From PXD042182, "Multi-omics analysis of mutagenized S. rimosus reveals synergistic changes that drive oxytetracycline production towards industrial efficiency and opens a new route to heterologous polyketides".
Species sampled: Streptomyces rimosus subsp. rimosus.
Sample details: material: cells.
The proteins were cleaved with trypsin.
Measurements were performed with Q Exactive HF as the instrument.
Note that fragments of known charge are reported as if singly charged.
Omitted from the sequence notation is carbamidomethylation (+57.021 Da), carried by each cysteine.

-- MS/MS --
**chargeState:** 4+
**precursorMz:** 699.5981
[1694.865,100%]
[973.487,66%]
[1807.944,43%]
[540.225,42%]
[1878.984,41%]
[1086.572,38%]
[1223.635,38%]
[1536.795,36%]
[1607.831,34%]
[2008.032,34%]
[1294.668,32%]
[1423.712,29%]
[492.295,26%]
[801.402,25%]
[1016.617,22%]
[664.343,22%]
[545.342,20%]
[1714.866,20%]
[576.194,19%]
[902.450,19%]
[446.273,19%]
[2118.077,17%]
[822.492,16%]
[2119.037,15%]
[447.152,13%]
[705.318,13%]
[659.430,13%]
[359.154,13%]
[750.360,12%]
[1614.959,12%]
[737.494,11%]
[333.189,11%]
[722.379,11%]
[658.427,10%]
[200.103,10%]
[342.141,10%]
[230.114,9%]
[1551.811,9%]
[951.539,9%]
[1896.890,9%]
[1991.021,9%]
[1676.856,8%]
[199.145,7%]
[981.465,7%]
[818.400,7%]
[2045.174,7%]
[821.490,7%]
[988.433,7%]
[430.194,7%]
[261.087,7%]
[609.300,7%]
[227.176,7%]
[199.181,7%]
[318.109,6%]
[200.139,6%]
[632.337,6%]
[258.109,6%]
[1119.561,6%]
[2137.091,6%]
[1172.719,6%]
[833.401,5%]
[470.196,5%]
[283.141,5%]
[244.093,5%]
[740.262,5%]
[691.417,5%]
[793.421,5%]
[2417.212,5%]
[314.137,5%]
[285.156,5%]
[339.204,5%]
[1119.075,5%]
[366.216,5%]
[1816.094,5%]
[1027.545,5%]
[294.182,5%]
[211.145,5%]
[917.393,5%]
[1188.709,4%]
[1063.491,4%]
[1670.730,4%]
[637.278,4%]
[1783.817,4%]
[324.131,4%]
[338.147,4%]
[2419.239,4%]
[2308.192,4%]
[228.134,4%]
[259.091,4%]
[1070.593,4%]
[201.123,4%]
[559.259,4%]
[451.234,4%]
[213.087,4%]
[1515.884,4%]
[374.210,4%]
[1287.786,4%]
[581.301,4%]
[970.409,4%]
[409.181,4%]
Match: GSGSAQATQEALSALEAHIATHGDGFLR (firm)
PTMs: none; Chemical formula: C118H187N37O42; Matched intensity: 56%; Bonds covered: 17 of 27; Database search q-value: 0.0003; Source protein: Antitoxin (SRIMR7_13220, A0ABY3YYJ5); Species: Streptomyces rimosus; Order taken from the database: G1-Q6, T8-Q9, G23-D24, G25-R28
Assigned peaks: y16+ = 1694.865, y9+ = 973.487, y17+ = 1807.944, y18+ = 1878.984, y10+ = 1086.572, y11+ = 1223.635, y14+ = 1536.795, y15+ = 1607.831, y19+ = 2008.032, y12+ = 1294.668, y13+ = 1423.712, y4+ = 492.295, y7+ = 801.402, y6+ = 664.343, y8+ = 902.450, y20-H2O+ = 2118.077, int. TQE = 359.154, int. AQ = 200.103, b5-H2O+ = 342.141, int. TQ = 230.114, y16-H2O+ = 1676.856, b11+ = 988.433, int. ATQE = 430.194, int. QE = 258.109, b6-H2O+ = 470.196, y21++ = 1119.075, b10+ = 917.393, int. EAH = 338.147, y22+ = 2308.192, int. LS = 201.123, int. LEAH = 451.234